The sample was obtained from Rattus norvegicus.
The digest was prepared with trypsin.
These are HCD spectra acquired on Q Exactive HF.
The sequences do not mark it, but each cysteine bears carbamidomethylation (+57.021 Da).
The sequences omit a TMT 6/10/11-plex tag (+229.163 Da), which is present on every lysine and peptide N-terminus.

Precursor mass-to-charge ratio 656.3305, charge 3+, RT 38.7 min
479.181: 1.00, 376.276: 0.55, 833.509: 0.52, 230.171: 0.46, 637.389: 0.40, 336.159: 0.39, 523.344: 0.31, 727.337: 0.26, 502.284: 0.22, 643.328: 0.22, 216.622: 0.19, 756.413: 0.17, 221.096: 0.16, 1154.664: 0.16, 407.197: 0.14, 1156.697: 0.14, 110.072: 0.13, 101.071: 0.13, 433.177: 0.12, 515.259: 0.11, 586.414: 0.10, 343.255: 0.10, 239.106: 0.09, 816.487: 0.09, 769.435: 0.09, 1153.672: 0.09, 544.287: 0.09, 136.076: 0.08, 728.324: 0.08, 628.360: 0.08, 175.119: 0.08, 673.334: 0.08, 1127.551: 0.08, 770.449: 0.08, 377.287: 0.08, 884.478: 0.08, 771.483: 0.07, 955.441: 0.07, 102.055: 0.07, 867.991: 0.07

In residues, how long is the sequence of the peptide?
A total of 14 residues.

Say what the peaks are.
imm(Q) 101.07, imm(E) 102.06, imm(Y) 136.08, y1 175.12, tag ion 230.17, y4 515.26, b3 643.33, y6 727.34, b4 756.41, b5 884.48, y8 955.44, b7 1127.55

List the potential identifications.
YSYLQQDLPDNPER
How sure: very strong, 99%

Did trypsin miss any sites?
Missed sites: 0.

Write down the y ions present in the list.
y1, y4, y6 and y8.

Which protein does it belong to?
RING-type E3 ubiquitin transferase (Trim27, A0A0G2K8V4), residues 340 to 353.

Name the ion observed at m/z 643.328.
m/z 643.328, ion b3, the first 3 residues (YSY), charge 1+.